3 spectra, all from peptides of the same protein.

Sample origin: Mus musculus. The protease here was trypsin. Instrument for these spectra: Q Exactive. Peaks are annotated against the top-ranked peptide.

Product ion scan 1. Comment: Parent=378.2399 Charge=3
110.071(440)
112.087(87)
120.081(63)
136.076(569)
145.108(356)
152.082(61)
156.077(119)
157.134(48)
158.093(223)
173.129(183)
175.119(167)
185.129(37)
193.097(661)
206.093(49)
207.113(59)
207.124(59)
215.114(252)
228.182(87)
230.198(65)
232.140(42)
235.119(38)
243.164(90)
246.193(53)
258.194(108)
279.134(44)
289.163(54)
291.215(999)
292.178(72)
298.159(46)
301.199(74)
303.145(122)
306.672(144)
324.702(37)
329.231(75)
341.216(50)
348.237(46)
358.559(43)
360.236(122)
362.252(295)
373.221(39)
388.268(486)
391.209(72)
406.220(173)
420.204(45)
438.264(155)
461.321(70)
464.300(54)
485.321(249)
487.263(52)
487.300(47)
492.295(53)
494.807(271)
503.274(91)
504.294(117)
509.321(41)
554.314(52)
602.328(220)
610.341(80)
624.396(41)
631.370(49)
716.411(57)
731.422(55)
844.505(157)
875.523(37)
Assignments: immonium R-NH3 at 112.087, immonium Y at 136.076, cleaved tag at 145.108, a1 at 230.198, y3++ at 243.164, b1 at 258.194, y1 at 291.215, b4++ at 324.702, b2 at 329.231, y2 at 388.268, internal-AYR at 391.209, y6++ at 438.264, a3 at 464.300, y3 at 485.321, b3 at 492.295, y4-NH3 at 624.396, b4-NH3 at 631.370, y6 at 875.523
Matches:
- [iTRAQ4plex]-LAYRPPK[iTRAQ4plex] - almost certain, 99%

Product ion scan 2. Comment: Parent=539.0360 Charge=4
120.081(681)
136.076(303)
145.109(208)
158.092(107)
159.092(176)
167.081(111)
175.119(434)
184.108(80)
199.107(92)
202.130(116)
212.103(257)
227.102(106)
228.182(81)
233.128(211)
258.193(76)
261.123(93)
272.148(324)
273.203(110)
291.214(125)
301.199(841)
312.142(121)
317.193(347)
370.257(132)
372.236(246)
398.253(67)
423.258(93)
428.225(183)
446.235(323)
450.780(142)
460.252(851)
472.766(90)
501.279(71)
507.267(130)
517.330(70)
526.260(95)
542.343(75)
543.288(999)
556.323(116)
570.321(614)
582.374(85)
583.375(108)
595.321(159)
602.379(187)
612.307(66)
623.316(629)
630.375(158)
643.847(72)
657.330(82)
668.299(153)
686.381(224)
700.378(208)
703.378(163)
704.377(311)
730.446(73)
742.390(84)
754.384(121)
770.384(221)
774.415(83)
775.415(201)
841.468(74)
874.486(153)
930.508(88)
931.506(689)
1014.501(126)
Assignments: immonium F at 120.081, immonium Y at 136.076, cleaved tag at 145.109, y1-NH3 at 158.092, y1 at 175.119, internal-PN-CO at 184.108, internal-PE-CO at 199.107, internal-PN at 212.103, internal-PE at 227.102, internal-PY-CO at 233.128, b1 at 258.193, internal-PY at 261.123, y5++ at 272.148, y3 at 317.193, internal-PK[iTRAQ4plex] at 370.257, y4-H2O at 428.225, y4 at 446.235, b3 at 460.252, y5-NH3 at 526.260, y5 at 543.288, b7++ at 570.321, a4 at 595.321, b4 at 623.316, internal-PK[iTRAQ4plex]PY at 630.375, y10++ at 643.847, y6 at 657.330, b9++ at 700.378, a5 at 742.390, y7 at 754.384, b5 at 770.384, internal-PK[iTRAQ4plex]PYPN at 841.468, y9 at 1014.501
Matches:
- [iTRAQ4plex]-LSDYFPK[iTRAQ4plex]PYPNPEAAR - almost certain, 99%

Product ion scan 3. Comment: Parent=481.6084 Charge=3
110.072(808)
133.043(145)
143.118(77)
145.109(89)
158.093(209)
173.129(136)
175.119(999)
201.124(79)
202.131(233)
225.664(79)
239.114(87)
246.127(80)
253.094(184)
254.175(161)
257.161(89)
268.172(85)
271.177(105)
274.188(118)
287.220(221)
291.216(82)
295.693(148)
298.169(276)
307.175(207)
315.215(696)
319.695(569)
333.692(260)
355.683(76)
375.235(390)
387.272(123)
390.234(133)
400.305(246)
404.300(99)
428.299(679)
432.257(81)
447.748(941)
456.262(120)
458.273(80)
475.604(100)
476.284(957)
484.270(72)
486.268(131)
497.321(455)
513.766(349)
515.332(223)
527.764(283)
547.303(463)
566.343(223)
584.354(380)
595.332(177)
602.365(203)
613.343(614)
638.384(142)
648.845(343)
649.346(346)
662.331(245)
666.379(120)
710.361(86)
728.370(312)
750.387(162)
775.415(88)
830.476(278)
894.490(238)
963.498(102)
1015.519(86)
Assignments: immonium H at 110.072, cleaved tag at 145.109, y1-NH3 at 158.093, internal-LS-CO at 173.129, y1 at 175.119, internal-LS at 201.124, b1 at 202.131, internal-HT at 239.114, internal-DH at 253.094, y2-NH3 at 271.177, a2 at 287.220, y5-H2O++ at 298.169, y5++ at 307.175, b2 at 315.215, y6-H2O++ at 355.683, y3 at 375.235, a3 at 400.305, b3 at 428.299, y4-H2O at 458.273, p-H2O+++ at 475.604, y4 at 476.284, b8++ at 484.270, b4-H2O at 497.321, b4 at 515.332, b5-H2O at 584.354, y5-H2O at 595.332, b5 at 602.365, y5 at 613.343, y6-H2O at 710.361, y6 at 728.370, b7 at 830.476, y9 at 1015.519
Matches:
- [iTRAQ4plex]-GLLSSLDHTSIR - almost certain, 99%

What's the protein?
Cytochrome c1, heme protein, mitochondrial (Cyc1, Q9D0M3).

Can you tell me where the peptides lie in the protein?
GLLSSLDHTSIR (100-111), LSDYFPKPYPNPEAAR (171-186), LAYRPPK (319-325).

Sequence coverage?
The sequence coverage is 35 of 325 residues, equal to 11%.